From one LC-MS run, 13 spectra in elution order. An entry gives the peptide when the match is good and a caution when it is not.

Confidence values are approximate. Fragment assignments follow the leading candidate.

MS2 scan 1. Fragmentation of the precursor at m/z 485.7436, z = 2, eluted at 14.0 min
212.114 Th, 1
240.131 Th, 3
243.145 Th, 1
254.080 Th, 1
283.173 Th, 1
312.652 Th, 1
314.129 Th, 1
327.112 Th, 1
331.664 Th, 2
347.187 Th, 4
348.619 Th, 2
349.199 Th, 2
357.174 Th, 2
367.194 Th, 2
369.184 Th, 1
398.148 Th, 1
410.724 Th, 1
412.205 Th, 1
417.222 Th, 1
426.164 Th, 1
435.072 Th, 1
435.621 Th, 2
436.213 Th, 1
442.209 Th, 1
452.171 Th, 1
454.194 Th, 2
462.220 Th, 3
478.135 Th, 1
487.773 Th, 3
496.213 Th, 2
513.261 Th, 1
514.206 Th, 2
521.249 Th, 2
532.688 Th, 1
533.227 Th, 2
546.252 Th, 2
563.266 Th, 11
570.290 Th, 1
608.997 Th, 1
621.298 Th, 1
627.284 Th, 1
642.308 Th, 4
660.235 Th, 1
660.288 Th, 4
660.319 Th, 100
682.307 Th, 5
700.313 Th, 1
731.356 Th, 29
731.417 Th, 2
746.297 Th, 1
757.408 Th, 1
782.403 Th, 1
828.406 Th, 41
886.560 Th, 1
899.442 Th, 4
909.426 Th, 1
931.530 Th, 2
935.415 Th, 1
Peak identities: 240.131 is b3, 347.187 is y3, 357.174 is y7-H2O^2, 367.194 is int. PAPT, 462.220 is y4, 563.266 is y5, 642.308 is y6-H2O, 660.319 is y6, 731.356 is y7, 828.406 is y8, 899.442 is y9
Rank 1: AAPAPTDAEK
Probability correct: 99%
Elemental formula: C41H67N11O16; Precursor mass error: -4.2 ppm; Intensity explained: 74%; Protein: Cytochrome c (CCNA_01268, A0A0H3C7Q4); Specificity: one end was not made by the enzyme; Residues whose order the peaks leave open: A8-K10

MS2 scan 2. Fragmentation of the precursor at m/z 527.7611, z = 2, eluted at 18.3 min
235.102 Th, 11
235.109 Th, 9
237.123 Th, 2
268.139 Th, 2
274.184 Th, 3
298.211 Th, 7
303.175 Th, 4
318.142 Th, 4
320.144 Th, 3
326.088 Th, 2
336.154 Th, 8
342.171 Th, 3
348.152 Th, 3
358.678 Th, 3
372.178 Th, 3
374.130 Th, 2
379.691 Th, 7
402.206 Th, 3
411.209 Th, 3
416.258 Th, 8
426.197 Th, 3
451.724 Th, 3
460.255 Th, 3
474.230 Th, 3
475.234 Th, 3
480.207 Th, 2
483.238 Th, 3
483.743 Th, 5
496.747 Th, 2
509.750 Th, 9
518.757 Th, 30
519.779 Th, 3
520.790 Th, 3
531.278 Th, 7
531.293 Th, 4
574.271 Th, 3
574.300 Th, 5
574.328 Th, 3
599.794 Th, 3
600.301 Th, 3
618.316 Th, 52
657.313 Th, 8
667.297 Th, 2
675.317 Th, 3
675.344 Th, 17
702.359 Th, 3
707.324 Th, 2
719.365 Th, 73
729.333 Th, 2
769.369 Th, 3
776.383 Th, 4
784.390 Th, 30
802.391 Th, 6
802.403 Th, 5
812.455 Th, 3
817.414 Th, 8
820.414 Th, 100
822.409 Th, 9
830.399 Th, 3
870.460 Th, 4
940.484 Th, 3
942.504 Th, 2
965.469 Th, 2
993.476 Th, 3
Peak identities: 235.109 is b2, 303.175 is y2, 318.142 is b3-H2O, 336.154 is b3, 402.206 is y7-NH3^2, 416.258 is y3, 483.238 is y8-H2O^2, 518.757 is precursor-H2O^2, 531.293 is y4, 600.301 is y5-H2O, 618.316 is y5, 719.365 is y6, 802.403 is y7-H2O, 820.414 is y7, 965.469 is y8-H2O
Rank 1: AYTTSDLQR
Probability correct: 99%
Elemental formula: C44H71N13O17; Precursor mass error: -1.4 ppm; Intensity explained: 57%; Protein: Phosphate-specific transport system accessory protein PhoU homolog (phoU, B8GYG5); Specificity: one end was not made by the enzyme; Residues whose order the peaks leave open: A1-Y2, Q8-R9

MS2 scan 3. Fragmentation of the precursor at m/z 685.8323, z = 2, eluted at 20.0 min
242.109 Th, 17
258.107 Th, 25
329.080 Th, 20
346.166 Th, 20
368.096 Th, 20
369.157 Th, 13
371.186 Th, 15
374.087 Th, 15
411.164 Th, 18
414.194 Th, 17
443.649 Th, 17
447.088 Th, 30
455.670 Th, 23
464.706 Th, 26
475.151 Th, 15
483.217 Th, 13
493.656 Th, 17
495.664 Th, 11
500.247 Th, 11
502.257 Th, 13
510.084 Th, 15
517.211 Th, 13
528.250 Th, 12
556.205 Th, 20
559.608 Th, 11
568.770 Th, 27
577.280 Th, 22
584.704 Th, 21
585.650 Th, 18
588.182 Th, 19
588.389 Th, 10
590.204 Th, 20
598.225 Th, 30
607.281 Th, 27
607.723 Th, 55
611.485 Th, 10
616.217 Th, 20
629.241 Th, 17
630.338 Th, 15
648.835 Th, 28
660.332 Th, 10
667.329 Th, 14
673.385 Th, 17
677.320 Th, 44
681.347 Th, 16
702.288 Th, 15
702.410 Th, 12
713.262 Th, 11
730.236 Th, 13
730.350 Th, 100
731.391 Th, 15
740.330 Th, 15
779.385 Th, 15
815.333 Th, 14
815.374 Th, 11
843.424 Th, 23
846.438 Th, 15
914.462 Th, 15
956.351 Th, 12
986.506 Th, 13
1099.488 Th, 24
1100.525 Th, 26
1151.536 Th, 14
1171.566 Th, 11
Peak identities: 258.107 is int. ADA, 528.250 is b6, 577.280 is y13-H2O^2, 677.320 is precursor-NH3^2, 730.350 is y8, 843.424 is y9, 914.462 is y10, 1099.488 is b13, 1100.525 is y12, 1171.566 is y13
Rank 1: AQADAALGSADGAPR
Probability correct: 75%

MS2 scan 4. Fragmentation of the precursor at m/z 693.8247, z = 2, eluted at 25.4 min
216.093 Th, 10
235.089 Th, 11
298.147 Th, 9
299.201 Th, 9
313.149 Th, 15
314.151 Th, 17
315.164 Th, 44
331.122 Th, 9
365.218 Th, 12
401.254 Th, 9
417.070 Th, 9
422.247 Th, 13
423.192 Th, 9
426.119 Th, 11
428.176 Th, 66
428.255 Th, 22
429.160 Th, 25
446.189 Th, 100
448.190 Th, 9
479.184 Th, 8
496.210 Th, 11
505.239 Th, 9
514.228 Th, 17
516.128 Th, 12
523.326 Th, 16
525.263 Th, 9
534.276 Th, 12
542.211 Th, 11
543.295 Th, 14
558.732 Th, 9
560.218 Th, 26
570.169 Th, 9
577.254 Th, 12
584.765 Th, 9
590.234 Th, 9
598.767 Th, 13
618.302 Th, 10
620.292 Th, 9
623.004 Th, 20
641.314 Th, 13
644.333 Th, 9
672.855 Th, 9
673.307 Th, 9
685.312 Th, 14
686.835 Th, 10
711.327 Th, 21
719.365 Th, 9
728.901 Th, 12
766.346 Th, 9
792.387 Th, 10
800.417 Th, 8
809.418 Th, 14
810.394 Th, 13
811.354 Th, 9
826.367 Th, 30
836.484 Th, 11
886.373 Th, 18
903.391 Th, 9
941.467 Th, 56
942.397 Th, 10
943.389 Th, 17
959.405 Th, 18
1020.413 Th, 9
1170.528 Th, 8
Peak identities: 235.089 is y2, 313.149 is int. PNT, 315.164 is b3, 331.122 is y3-H2O, 428.176 is y4-H2O, 428.255 is b4, 429.160 is y4-NH3, 446.189 is y4, 525.263 is b6-NH3, 542.211 is y5-H2O, 673.307 is y6, 685.312 is precursor-NH3^2, 809.418 is b9-H2O, 810.394 is b9-NH3, 941.467 is b10, 942.397 is y10-NH3, 959.405 is y10
Rank 1: VTNIGGDGLNPNTD
Probability correct: 70%

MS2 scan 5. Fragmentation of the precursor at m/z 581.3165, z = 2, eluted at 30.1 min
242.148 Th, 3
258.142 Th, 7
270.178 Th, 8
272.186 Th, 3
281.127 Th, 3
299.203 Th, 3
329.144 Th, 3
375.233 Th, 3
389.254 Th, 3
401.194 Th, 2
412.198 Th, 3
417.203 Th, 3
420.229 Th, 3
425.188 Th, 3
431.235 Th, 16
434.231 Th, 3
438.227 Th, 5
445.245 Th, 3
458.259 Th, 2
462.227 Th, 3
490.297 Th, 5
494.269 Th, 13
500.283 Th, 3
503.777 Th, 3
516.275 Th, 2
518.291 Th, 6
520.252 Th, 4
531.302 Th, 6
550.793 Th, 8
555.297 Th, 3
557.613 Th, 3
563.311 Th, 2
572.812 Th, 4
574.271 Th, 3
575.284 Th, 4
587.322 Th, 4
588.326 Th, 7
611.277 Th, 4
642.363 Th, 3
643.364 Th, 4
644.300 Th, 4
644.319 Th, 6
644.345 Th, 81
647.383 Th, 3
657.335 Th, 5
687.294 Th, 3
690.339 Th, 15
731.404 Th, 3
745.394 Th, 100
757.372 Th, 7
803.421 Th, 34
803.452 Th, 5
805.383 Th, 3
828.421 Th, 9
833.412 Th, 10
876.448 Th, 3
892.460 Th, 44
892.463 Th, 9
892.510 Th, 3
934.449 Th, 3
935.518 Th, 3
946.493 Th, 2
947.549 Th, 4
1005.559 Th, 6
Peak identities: 270.178 is b3, 431.235 is y4, 438.227 is y9-NH3^2, 490.297 is a5, 494.269 is y10-H2O^2, 500.283 is b5-H2O, 518.291 is b5, 572.812 is precursor-NH3^2, 587.322 is y6, 644.345 is y7, 731.404 is b8, 745.394 is y8, 892.463 is y9, 1005.559 is y10
Rank 1: GVLFTGGVQAGR
Probability correct: 99%
Elemental formula: C51H84N16O15; Precursor mass error: -10.1 ppm; Intensity explained: 49%; Protein: N-succinylglutamate 5-semialdehyde dehydrogenase 1 (astD1, Q9AAL5); Specificity: one end was not made by the enzyme; Residues whose order the peaks leave open: G1-V2, G7-V8, Q9-R12

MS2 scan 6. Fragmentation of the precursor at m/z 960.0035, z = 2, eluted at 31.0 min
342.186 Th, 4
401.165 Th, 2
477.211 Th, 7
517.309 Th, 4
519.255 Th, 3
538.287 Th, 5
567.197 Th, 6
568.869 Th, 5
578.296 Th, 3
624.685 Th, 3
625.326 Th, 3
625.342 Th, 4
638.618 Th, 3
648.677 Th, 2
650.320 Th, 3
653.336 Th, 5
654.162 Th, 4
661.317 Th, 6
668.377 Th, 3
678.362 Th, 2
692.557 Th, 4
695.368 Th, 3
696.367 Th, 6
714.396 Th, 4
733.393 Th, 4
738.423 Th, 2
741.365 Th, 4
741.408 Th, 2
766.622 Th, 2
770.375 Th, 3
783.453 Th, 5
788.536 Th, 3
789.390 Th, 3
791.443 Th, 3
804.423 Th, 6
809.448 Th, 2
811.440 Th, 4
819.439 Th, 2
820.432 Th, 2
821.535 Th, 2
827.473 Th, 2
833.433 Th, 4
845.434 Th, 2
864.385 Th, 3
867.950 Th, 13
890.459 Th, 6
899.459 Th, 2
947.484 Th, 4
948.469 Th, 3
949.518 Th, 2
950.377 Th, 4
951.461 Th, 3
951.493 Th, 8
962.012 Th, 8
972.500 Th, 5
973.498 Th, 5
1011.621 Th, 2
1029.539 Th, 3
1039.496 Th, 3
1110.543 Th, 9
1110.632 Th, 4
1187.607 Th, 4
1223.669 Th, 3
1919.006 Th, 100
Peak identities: 517.309 is y5, 578.296 is b7-NH3, 678.362 is b8-H2O, 696.367 is b8, 714.396 is y7-H2O, 791.443 is b9-H2O, 809.448 is b9, 819.439 is y8, 867.950 is y18^2, 890.459 is y9, 947.484 is y10, 951.493 is precursor-NH3^2, 972.500 is b10, 973.498 is b10 M+1, 1029.539 is b11, 1110.543 is y11, 1187.607 is b13, 1919.006 is precursor
Rank 1: ALAGPQGTLYGASSQAGTLR
Probability correct: 90%
Elemental formula: C82H135N25O28; Precursor mass error: +0.8 ppm; Intensity explained: 53%; Protein: TonB-dependent receptor (CCNA_03227, A0A0H3CB54); Specificity: one end was not made by the enzyme; Residues whose order the peaks leave open: A1-L2, A3-T8, S14-Q15, A16-R20

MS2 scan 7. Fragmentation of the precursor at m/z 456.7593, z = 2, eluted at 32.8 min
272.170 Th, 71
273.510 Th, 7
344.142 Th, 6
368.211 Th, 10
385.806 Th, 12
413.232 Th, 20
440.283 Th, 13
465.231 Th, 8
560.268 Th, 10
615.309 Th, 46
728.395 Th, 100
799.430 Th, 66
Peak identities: 272.170 is y2, 344.142 is int. DID, 413.232 is b4, 615.309 is y5, 728.395 is y6, 799.430 is y7
Rank 1: LALDIDPR
Probability correct: 99%
Elemental formula: C40H69N11O13; Precursor mass error: -3.9 ppm; Intensity explained: 84%; Protein: Large ribosomal subunit protein bL31 (rpmE, B8H4M5); Specificity: one end was not made by the enzyme; Residues whose order the peaks leave open: I5-D6, P7-R8

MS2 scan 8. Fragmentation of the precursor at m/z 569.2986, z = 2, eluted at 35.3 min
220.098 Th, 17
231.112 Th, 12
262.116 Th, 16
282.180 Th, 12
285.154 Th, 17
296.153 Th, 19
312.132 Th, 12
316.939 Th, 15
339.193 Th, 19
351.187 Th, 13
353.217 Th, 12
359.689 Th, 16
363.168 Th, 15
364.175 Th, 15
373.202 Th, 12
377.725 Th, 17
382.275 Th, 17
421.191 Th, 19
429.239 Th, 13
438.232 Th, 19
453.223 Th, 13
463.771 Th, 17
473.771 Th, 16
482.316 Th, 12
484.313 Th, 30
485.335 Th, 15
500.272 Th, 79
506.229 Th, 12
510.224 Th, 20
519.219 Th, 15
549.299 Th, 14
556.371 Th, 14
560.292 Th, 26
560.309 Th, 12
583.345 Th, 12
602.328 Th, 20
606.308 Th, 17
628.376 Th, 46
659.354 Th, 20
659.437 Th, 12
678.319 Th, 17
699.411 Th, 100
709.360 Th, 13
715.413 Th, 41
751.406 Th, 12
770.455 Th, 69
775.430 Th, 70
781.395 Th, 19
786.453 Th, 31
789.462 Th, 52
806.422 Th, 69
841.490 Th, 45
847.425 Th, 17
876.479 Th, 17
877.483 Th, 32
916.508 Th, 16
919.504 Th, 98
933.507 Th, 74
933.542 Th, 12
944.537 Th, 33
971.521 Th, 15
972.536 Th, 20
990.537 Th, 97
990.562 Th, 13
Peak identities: 262.116 is b3, 282.180 is int. PAL, 353.217 is int. PALA, 363.168 is b4, 500.272 is y5, 560.292 is precursor-H2O^2, 628.376 is y6, 775.430 is y7, 806.422 is b8, 876.479 is y8, 919.504 is b9, 933.507 is y9, 972.536 is b10-H2O, 990.537 is b10
Rank 1: GFGTFKPALAE
Probability correct: 99%
Elemental formula: C54H80N12O15; Precursor mass error: -3.5 ppm; Intensity explained: 38%; Protein: Tryptophan--tRNA ligase (trpS, Q9AC05); Specificity: one end was not made by the enzyme; Residues whose order the peaks leave open: G1-F2, P7-A8

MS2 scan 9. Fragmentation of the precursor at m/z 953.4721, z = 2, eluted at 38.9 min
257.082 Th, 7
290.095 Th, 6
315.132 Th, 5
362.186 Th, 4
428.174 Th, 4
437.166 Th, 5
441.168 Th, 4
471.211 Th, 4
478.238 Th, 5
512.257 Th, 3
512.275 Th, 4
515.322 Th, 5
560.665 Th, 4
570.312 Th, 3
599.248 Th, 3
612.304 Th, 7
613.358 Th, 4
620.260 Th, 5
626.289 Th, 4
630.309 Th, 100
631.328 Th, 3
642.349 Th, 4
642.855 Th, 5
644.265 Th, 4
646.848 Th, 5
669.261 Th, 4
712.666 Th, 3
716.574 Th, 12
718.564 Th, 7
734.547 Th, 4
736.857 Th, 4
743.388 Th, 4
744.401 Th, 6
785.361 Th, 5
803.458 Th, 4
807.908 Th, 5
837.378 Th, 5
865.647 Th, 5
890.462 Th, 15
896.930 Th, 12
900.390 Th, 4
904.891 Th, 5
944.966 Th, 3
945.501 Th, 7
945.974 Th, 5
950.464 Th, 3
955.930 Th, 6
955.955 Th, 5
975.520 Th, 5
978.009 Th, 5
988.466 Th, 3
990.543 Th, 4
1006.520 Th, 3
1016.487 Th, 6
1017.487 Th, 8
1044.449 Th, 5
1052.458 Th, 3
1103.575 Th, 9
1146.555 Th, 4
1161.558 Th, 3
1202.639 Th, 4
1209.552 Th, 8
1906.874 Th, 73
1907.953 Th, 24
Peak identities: 612.304 is y6-H2O, 630.309 is y6, 743.388 is y7, 785.361 is b7-H2O, 807.908 is y15-H2O^2, 890.462 is y8, 896.930 is y16^2, 900.390 is b8-NH3, 944.966 is precursor-NH3^2, 1016.487 is b9, 1017.487 is b9 M+1, 1103.575 is y10, 1202.639 is y11
Rank 1: IC[Carbamidomethyl]QSQSVNVFLPGDVDK
Probability correct: 90%
Elemental formula: C82H132N22O28S; Precursor mass error: -0.3 ppm; Intensity explained: 36%; Protein: Ribonucleoside-diphosphate reductase (CCNA_03607, A0A0H3CC10); Specificity: one end was not made by the enzyme; Residues whose order the peaks leave open: C2-S6, N8-V9, P12-K17

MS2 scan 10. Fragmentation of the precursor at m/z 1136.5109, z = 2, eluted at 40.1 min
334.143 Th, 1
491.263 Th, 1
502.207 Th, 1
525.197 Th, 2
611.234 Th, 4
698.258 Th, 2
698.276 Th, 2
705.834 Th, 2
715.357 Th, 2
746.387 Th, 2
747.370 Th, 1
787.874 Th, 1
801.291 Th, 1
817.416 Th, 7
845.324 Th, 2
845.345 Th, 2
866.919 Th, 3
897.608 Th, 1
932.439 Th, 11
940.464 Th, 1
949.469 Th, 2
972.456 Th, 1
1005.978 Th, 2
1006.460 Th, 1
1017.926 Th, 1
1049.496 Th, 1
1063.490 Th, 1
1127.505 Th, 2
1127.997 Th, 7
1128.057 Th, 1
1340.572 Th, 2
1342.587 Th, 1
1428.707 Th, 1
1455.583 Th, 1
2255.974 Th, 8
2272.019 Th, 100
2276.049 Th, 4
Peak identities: 611.234 is y5, 698.258 is y6, 705.834 is b13-NH3^2, 746.387 is b6, 787.874 is b14^2, 817.416 is b7, 845.324 is y7, 932.439 is b8, 1005.978 is b18^2, 1127.505 is precursor-H2O^2, 1127.997 is precursor-NH3^2, 1340.572 is y12, 1455.583 is y13
Rank 1: KDQFQVADPNGQVFSSFDNE
Probability correct: 90%
Elemental formula: C99H142N26O36; Precursor mass error: -0.3 ppm; Intensity explained: 24%; Protein: OAR protein (CCNA_00974, A0A0H3C6X0); Specificity: one end was not made by the enzyme; Residues whose order the peaks leave open: K1-V6, P9-V13, S16-D18, N19-E20

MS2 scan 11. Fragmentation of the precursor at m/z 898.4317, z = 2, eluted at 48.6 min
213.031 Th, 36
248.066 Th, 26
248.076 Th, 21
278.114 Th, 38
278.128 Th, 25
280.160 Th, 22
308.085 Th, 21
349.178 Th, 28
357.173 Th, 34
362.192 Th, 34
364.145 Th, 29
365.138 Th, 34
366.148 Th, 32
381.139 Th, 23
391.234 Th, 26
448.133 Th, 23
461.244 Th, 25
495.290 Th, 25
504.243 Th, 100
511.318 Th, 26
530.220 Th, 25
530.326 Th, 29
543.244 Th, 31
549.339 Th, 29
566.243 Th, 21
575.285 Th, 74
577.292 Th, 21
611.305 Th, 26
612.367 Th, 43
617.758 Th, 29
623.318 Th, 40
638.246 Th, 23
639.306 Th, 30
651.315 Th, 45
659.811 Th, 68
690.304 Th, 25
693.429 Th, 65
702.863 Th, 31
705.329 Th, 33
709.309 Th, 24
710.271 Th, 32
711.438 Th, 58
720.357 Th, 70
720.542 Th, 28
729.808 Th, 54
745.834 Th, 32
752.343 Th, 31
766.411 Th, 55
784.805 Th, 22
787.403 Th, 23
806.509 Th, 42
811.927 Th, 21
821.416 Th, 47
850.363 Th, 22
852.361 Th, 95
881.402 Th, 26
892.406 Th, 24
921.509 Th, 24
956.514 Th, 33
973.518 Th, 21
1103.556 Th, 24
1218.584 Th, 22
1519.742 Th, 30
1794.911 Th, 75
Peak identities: 278.114 is y2, 575.285 is y5, 659.811 is b13^2, 690.304 is y6, 720.357 is b7, 821.416 is b8, 973.518 is b10-H2O
Rank 1: DHTGLPVTVADDPLSC[Carbamidomethyl]V
Probability correct: 75%

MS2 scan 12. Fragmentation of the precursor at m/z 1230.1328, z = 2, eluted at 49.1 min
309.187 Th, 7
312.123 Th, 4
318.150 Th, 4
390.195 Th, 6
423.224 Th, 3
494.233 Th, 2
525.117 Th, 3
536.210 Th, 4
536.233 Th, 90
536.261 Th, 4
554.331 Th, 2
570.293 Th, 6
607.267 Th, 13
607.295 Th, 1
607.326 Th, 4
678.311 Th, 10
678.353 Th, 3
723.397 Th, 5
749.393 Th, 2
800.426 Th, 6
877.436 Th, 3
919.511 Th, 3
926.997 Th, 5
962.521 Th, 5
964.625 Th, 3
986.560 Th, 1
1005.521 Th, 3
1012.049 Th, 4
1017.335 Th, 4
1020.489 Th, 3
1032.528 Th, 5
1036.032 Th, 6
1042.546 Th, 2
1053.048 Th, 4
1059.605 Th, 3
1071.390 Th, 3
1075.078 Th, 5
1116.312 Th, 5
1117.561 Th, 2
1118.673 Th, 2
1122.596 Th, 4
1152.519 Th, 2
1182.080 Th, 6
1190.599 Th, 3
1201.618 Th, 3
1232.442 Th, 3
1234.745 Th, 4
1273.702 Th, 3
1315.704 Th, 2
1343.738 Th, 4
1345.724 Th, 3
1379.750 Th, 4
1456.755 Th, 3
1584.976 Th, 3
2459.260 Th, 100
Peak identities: 494.233 is b5, 536.233 is y5, 607.267 is y6, 607.326 is b6, 678.311 is y7, 678.353 is b7, 749.393 is b8, 877.436 is b9, 926.997 is b20^2, 962.521 is b21^2, 1005.521 is b11, 1075.078 is b24^2, 1201.618 is b13, 2459.260 is precursor
Rank 1: GALDHLAAQGAPVAAPDIIAAPGAYE
Probability correct: 90%
Elemental formula: C110H171N29O35; Precursor mass error: +0.7 ppm; Intensity explained: 63%; Protein: 6,7-dimethyl-8-ribityllumazine synthase 1 (ribH1, Q9A9S4); Specificity: one end was not made by the enzyme; Residues whose order the peaks leave open: G1-H5, G10-A11, P12-V13, A14-I19, P22-A24, Y25-E26

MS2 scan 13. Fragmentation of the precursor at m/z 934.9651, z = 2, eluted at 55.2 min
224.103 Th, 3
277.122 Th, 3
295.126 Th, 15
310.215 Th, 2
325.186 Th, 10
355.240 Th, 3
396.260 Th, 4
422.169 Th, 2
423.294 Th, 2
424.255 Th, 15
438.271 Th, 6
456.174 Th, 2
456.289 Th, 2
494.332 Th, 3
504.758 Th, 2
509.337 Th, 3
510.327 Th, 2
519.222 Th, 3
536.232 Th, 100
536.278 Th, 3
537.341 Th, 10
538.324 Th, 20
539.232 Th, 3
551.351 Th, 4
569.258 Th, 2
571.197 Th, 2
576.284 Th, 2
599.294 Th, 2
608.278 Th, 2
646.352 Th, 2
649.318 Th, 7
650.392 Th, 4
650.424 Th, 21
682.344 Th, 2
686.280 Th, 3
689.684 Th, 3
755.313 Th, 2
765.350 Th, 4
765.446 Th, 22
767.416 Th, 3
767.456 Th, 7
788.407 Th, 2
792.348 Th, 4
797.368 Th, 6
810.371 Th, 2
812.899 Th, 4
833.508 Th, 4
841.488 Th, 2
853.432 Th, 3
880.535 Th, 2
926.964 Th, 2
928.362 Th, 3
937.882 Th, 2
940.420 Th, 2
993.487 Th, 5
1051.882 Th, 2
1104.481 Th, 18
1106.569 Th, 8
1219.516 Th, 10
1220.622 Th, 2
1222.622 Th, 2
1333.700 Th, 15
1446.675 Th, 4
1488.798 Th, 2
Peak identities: 277.122 is y2-H2O, 295.126 is y2, 325.186 is b4, 396.260 is a5, 423.294 is int. PVIL, 424.255 is b5, 456.174 is int. DPQD, 536.232 is y5, 537.341 is b6, 538.324 is int. PVILD, 569.258 is int. PQDDL, 649.318 is y6, 650.424 is b7, 765.446 is b8, 1104.481 is y10, 1219.516 is y11, 1220.622 is b12, 1333.700 is b13
Rank 1: AGVPVILDPQDDLPGSFE
Probability correct: 90%
Elemental formula: C84H129N19O29; Precursor mass error: -2.5 ppm; Intensity explained: 65%; Protein: Imidazolonepropionase related amidohydrolase (CCNA_02051, A0A0H3C8U8); Specificity: one end was not made by the enzyme; Residues whose order the peaks leave open: A1-P4, P9-D12, P14-S16, F17-E18

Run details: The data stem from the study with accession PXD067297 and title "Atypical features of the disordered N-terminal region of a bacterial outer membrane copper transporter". The sample material stems from Caulobacter vibrioides NA1000. Enzymatic digestion was performed using trypsin. The peptides were measured on timsTOF Pro.